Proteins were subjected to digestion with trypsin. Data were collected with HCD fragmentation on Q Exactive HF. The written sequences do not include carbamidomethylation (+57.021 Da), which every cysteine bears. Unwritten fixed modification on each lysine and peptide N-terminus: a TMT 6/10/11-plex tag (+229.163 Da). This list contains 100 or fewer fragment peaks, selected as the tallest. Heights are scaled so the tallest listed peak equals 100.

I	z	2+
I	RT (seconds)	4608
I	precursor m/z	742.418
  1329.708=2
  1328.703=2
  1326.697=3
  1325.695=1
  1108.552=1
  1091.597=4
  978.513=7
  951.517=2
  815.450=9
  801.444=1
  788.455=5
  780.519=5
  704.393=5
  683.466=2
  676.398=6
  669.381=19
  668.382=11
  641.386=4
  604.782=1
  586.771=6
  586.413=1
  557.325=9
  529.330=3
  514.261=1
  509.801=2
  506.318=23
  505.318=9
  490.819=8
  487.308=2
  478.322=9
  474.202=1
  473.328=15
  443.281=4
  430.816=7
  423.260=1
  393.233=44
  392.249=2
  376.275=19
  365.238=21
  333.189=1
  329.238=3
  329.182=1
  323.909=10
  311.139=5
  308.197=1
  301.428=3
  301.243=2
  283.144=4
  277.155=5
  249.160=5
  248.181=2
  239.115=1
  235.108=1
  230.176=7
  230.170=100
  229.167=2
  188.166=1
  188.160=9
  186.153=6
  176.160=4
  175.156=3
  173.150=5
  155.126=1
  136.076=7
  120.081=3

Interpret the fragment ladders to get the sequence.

Since the precursor at m/z 742.418 has charge 2+, its neutral mass is 1482.821 Da.

y ions: C-terminus first, starting mass water plus a proton (19.018):
y1 376.275: +357.257 = K(+229.16)
y2 505.318: +129.043 = E
y3 668.382: +163.064 = Y
y4 815.450: +147.068 = F
y5 978.513: +163.063 = Y
y6 1091.597: +113.084 = L/I
Remainder from the last y ion to MH+: 392.23 = Y with the terminal +229.16

Beginning at a proton (1.007), read the b ions from the N-terminus:
b1 393.233: +392.226 = Y with the terminal +229.16
b2 506.318: +113.085 = L/I
b3 669.381: +163.063 = Y
b? 1108.552: +439.171 = a gap that this step does not resolve
Gap from the last b ion to MH+ - H2O: 357.27 = K(+229.16)

Answer: the peptide is YIYFYEK, with calculated mass 1482.816 Da. The steps do not tell L from I, so the letters chosen there are not shown by the ladders.

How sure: 0.99
Annotation: 120.081 imm. F | 136.076 imm. Y | 230.170 tag ion | 249.160 internal IY-CO | 277.155 internal IY | 283.144 internal YF-CO | 311.139 internal YF | 365.238 a1 | 376.275 y1 | 393.233 b1 | 474.202 internal YFY | 478.322 a2 | 487.308 y2-H2O | 505.318 y2 | 506.318 b2 | 641.386 a3 | 668.382 y3 | 669.381 b3 | 815.450 y4 | 978.513 y5 | 1091.597 y6 | 1108.552 b6
Probably co-isolated: VNNFPPLPK/2 at m/z 742.46, with 443.281 b2 | 473.328 y2 | 557.325 b3 | 586.413 y3 | 683.466 y4 | 704.393 b4 | 780.519 y5 | 801.444 b5